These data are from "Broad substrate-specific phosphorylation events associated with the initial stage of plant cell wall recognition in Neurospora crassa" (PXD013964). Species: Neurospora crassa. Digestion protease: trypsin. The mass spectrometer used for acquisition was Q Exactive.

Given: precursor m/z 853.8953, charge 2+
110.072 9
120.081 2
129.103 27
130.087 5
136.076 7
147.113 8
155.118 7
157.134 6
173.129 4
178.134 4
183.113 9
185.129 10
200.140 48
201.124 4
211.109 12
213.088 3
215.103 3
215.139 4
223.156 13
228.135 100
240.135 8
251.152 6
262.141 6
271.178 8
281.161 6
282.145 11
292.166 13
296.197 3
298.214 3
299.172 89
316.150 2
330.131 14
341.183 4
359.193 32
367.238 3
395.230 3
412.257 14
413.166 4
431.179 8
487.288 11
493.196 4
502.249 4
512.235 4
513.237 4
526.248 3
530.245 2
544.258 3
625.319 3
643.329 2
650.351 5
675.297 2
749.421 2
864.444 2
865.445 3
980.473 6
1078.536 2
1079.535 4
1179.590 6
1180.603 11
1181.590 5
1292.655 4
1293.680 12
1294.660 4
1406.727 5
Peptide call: HIC(+57.02)DTQLMDFDALK (tentative)
Peak assignments:
147.113  y1
1181.590  y10
251.152  b2
129.103  y1-18
130.087  y1-17
223.156  a2
110.072  immonium H
120.081  immonium F